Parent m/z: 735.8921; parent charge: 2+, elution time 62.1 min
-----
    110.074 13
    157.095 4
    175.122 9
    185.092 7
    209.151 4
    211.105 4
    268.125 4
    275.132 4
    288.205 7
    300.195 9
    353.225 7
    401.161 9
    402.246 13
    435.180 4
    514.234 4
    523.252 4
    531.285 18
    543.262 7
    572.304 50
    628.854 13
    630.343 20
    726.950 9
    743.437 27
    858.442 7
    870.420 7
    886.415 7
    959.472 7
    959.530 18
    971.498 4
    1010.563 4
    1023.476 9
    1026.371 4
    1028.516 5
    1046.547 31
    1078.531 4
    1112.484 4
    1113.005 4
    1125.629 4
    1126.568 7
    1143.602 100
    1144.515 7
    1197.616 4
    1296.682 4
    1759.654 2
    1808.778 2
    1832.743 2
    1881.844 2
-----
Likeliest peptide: VDIPSTDLVEQVR
Estimated confidence: 0.99
PTMs: none; Calculated monoisotopic mass: 1469.7726 Da; Precursor error: -2.0 ppm; Explained intensity: 60%; Bond coverage: 9 of 12; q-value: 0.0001; Neutral mass: 1469.770 Da; Stretches of unproven order: V1-D2, T6-D7, L8-V9
Identified fragments: 402.25 = y3 +QVR, 531.29 = y4 +E, 743.44 = y6 +LV, 959.53 = y8 +TD, 1046.55 = y9 +S, 1143.60 = y10 +P, 572.30 = y10^2+, 628.85 = y11^2+ +I, 1197.62 = b11, 1296.68 = b12 +V, 1126.57 = y10-NH3, 300.20 = a3, 185.09 = int PS

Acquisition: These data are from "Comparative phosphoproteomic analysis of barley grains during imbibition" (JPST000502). Recorded for this sample: organism: Hordeum vulgare; strain: Golden Promise; material: embryo; extract: phosphopeptide enrichment (HAMMOC, titania). Digestion enzyme: trypsin. Acquisition instrument: TripleTOF 5600.